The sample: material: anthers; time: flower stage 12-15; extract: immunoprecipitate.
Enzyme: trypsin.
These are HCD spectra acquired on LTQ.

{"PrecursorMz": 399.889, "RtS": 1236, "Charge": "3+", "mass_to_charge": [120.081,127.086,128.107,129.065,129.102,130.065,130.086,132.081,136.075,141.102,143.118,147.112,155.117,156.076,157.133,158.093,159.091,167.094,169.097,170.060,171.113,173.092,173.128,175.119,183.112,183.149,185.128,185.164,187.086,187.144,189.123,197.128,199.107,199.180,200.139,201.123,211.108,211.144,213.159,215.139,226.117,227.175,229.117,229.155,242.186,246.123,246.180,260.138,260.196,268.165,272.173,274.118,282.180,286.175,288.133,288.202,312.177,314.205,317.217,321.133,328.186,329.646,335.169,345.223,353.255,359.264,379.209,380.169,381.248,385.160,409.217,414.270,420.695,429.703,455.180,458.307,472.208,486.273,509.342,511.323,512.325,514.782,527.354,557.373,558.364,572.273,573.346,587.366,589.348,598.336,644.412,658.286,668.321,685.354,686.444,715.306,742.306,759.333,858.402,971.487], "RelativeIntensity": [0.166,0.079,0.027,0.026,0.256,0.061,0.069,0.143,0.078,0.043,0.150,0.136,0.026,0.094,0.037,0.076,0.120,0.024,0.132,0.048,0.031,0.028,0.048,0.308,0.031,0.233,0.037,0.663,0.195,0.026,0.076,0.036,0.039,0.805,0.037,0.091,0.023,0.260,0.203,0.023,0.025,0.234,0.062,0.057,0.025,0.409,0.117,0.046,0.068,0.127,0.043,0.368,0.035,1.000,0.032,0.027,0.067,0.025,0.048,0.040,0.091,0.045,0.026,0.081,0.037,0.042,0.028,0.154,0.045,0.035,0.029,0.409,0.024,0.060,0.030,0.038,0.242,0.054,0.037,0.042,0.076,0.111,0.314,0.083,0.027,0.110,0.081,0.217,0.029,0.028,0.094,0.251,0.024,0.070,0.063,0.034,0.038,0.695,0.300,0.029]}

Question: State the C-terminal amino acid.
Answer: R = arginine.

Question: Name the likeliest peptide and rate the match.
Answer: {"IIIVTWC[Carbamidomethyl]HR": 0.99}

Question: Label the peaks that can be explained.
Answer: y1+ (175.119), y2+ (312.177), y3+ (472.208), y4+ (658.286), y4++ (329.646), y5+ (759.333), y5++ (380.169), y6+ (858.402), y6++ (429.703), y7+ (971.487), b2+ (227.175), y1-NH3+ (158.093), y3-NH3+ (455.180), y4-NH3++ (321.133), y5-NH3+ (742.306), y6-H2O++ (420.695), a2+ (199.180), int(IVT) (314.205), imm(W) (159.091)

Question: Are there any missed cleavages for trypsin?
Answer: It has none.